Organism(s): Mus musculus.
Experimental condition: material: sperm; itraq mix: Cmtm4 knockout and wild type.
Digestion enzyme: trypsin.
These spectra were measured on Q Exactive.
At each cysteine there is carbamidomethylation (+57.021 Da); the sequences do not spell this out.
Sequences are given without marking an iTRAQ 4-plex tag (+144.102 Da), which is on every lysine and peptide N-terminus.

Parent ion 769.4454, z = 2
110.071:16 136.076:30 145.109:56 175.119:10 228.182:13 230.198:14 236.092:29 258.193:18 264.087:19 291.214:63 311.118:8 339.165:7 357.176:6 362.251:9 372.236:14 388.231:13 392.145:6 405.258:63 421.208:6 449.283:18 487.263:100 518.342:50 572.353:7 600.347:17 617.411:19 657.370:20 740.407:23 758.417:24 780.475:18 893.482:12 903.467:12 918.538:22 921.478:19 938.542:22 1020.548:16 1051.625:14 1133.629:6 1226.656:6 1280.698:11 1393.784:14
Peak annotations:
136.076 → imm(Y)
145.109 → tag ion
230.198 → a1
258.193 → b1
291.214 → y1
372.236 → b3
388.231 → y2-NH3
405.258 → y2
421.208 → internal GTYV
487.263 → b4
518.342 → y3
572.353 → a5
600.347 → b5
617.411 → y4
657.370 → b6
740.407 → b7-H2O
758.417 → b7
780.475 → y5
893.482 → a8
903.467 → b8-H2O
921.478 → b8
938.542 → y7
1020.548 → b9
1051.625 → y8
1133.629 → b10
1280.698 → y11
Matches: {"LGGDLGTYVINK": "99%"}
Elemental formula: C64[13C]6H116N16[15N]2O20; Calculated mass: 1536.8755 Da; Precursor error: +0.5 ppm; Intensity explained: 78%; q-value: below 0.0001; Observed mass: 1536.876 Da; Order not shown by the fragments: none